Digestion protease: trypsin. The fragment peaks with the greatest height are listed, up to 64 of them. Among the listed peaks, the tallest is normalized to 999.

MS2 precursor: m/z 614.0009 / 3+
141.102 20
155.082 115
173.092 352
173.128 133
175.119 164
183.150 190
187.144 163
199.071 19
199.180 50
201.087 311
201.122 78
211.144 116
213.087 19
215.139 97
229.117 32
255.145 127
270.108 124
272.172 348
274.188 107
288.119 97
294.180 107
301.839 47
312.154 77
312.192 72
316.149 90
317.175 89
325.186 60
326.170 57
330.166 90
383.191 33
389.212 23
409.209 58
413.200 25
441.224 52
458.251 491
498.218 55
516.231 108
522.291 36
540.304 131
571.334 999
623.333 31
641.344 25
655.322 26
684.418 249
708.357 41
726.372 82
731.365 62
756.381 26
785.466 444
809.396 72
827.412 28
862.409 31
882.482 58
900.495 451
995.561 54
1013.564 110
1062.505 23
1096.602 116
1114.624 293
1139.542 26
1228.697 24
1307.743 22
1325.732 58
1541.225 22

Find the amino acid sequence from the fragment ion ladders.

The precursor ion (m/z 614.0009, charge 3+) has a neutral mass of 1838.981 Da.

y series, read from the C-terminus, beginning at water plus a proton (19.018):
y1 175.119: +156.101 = R
y2 272.172: +97.053 = P
y3 458.251: +186.079 = W
y4 571.334: +113.083 = L/I
y5 684.418: +113.084 = L/I
y6 785.466: +101.048 = T
y7 900.495: +115.029 = D
y9 1114.624: +214.129 = a gap that may be L/I + T (this step gives no order)
Remaining mass between the last y ion and MH+: 725.36 = a gap (residues unknown)

b-ion ladder, read starting at the N-terminus, from a single proton (1.007):
b2 201.087: +200.080 = a gap that may be A + E (this step gives no order)
b3 288.119: +87.032 = S
b5 516.231: +228.112 = a gap that may be D + L/I, or E + V, or M + P (this step gives no order)
b7 726.372: +210.141 = a gap that may be L/I + P (this step gives no order)
b8 827.412: +101.040 = T

Across the two ladders, b 827.412 to the complement of y 900.495: 113.09 = L/I

Combined: (200.080 Da)S(228.112 Da)(210.141 Da)TLDTLLWPR. These steps give only the mass of each gap. L stands for leucine or isoleucine, which have the same mass.

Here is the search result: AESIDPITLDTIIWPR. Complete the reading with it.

200.080 = AE (calculated 200.080)
228.112 = ID (calculated 228.111)
210.141 = PI (calculated 210.137)
The whole peptide comes to 1838.978 Da, against 1838.981 measured.

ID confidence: 99%
Labelled peaks:
571.334  y4
458.251  y3
900.495  y7
785.466  y6
173.092  a2
272.172  y2
201.087  b2
1114.624  y9
684.418  y5
183.150  internal PI-CO
175.119  y1
187.144  internal IT-CO
173.128  internal SI-CO
540.304  internal PITLD
255.145  y2-NH3
270.108  b3-H2O
211.144  internal PI
516.231  b5
294.180  internal PIT-H2O
215.139  internal IT
288.119  b3
330.166  internal ESI
316.149  internal SID
726.372  b7
201.122  internal SI
312.154  internal ESI-H2O
809.396  b8-H2O
312.192  internal PIT
882.482  y7-H2O
326.170  internal IDP
498.218  b5-H2O
995.561  y8-H2O
441.224  y3-NH3
708.357  b7-H2O
383.191  b4-H2O
229.117  internal ID
827.412  b8
413.200  internal SIDP
1307.743  y11-NH3
213.087  internal DP